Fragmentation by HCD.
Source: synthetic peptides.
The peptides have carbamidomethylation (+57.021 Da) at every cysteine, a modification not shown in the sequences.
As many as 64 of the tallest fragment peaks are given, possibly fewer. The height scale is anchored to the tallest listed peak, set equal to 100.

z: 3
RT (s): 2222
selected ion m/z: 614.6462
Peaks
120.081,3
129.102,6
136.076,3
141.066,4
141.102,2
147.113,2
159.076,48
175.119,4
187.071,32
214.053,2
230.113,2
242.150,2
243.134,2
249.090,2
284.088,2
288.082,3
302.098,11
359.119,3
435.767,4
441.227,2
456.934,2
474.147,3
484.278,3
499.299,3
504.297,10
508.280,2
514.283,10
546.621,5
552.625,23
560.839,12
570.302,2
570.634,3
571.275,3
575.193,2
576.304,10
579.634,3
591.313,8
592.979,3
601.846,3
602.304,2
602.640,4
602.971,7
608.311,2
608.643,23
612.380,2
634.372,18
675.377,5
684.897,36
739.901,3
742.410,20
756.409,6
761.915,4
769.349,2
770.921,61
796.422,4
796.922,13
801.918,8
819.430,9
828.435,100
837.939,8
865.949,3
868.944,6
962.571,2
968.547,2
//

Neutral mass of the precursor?
That works out to 1840.917 Da: (m/z − 1.00728) × 3.

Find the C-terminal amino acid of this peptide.
That is arginine (R).

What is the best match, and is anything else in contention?
DADGDTFLHIAVAQGRR - 0.99

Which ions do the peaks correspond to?
imm(F): 120.081
a2: 159.076
y1: 175.119
b2: 187.071
internal AVA: 242.150
b3-H2O: 284.088
internal DGD: 288.082
b3: 302.098
b4: 359.119
y8^2: 435.767
b5: 474.147
y9^2: 504.297
y14^3: 514.283
y15^3: 552.625
y10^2: 560.839
b6: 575.193
y16^3: 576.304
parent-H2O^3: 608.643
y11^2: 634.372
y12^2: 684.897
y13^2: 742.410
y14-H2O^2: 761.915
y14^2: 770.921
y15-H2O^2: 819.430
y15^2: 828.435